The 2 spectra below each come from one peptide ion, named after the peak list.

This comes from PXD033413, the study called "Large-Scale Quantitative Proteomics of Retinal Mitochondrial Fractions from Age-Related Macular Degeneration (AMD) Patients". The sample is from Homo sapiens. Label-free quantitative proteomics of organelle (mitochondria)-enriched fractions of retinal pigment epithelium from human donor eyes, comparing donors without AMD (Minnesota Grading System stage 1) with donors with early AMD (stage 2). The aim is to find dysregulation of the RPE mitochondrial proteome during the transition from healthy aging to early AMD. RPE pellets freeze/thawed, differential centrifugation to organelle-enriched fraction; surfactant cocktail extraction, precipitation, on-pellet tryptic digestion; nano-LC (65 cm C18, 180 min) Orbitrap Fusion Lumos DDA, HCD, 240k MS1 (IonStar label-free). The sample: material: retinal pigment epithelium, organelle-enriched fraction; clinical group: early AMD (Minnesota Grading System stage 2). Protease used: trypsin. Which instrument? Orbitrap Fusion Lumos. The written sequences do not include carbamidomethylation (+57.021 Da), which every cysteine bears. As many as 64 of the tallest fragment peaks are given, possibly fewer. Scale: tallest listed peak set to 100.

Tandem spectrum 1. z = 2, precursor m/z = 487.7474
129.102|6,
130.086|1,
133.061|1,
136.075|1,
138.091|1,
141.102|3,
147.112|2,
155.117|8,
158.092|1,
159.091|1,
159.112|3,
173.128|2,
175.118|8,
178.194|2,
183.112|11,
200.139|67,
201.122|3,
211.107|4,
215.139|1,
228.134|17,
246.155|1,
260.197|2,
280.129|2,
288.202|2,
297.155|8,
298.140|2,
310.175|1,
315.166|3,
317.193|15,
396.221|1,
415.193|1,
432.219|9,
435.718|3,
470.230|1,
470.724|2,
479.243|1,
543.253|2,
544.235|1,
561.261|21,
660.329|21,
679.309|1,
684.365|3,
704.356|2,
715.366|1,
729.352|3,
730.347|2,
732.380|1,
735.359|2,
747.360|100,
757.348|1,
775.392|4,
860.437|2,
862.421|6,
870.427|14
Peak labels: 175.118 y(1) +R | 246.155 y(2) +A | 317.193 y(3) +A | 432.219 y(4) +D | 561.261 y(5) +E | 660.329 y(6) +V | 747.360 y(7) +S | 860.437 y(8) +L | 228.134 b(2) +NL | 315.166 b(3) +S | 158.092 y(1)-NH3 | 415.193 y(4)-NH3 | 543.253 y(5)-H2O | 544.235 y(5)-NH3 | 211.107 b(2)-NH3 | 297.155 b(3)-H2O | 298.140 b(3)-NH3 | 396.221 b(4)-H2O | 200.139 a(2) | 173.128 int. LS-CO | 183.112 int. LS-H2O | 201.122 int. LS
Leading candidate: NLSVEDAAR
Certainty: very strong
Modified residues: none
Chemical formula: C39H67N13O16
Error: -2.7 ppm
Order not fixed by the main ion series: none

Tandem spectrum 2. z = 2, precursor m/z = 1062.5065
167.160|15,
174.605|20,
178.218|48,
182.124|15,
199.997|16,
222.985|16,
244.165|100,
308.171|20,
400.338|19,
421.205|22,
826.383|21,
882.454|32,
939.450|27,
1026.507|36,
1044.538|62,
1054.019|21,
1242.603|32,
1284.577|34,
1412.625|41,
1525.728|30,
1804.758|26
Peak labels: 244.165 y(2) +PK | 882.454 y(8) | 939.450 y(9) +G | 1026.507 y(10) +S | 1284.577 y(12) +EE | 1412.625 y(13) +Q | 1525.728 y(14) +L | 308.171 int. GHL | 421.205 int. PPPE
Leading candidate: LYQGHLQEESGPPPESMPK
Certainty: strong
Modified residues: none
Chemical formula: C93H142N24O31S
Error: -0.4 ppm
Order not fixed by the main ion series: L1-H5, P12-M17, P18-K19